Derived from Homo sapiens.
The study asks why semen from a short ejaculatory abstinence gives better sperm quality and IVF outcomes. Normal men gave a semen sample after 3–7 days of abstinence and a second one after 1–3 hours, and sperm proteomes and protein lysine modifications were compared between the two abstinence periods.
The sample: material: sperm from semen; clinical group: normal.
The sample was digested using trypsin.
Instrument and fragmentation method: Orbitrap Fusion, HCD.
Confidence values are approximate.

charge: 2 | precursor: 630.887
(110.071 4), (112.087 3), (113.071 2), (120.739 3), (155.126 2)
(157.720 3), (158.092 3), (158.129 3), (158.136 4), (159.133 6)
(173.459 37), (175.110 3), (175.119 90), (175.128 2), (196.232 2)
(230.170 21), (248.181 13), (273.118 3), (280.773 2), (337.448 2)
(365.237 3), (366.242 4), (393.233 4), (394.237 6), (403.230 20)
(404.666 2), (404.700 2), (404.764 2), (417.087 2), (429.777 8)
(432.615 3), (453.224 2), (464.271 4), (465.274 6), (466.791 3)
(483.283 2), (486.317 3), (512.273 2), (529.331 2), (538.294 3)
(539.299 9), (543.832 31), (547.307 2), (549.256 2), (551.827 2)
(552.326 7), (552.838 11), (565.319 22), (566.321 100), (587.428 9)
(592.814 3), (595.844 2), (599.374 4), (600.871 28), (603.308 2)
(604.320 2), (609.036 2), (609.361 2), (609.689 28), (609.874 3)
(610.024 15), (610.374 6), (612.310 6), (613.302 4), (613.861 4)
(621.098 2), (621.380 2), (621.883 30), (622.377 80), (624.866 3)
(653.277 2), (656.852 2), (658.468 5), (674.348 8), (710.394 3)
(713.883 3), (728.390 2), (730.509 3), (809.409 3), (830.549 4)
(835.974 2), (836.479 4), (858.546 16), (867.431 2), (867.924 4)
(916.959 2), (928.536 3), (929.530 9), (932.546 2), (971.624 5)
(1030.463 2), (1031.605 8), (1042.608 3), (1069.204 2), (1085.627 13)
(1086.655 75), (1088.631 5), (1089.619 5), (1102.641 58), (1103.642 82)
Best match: [+229.1629]-K[+229.1629]AAELDR
Match probability: 0.80
Other candidates: none found
Observed mass: 1259.759 Da
Identified fragments:
| m/z | ion |
|---|---|
| 112.087 | Imm-R-NH3 |
| 158.092 | y1-NH3 |
| 175.119 | y1 |
| 230.170 | intact tag |
| 273.118 | y2-NH3 |
| 403.230 | y3 |
| 429.777 | b4++ |
| 486.317 | b5++ |
| 543.832 | b6++ |
| 587.428 | b1 |
| 603.308 | y5 |
| 621.883 | precursor-H2O++ |
| 622.377 | precursor-NH3++ |
| 658.468 | b2 |
| 674.348 | y6 |
| 830.549 | a4 |
| 858.546 | b4 |
| 971.624 | b5 |
| 1086.655 | b6 |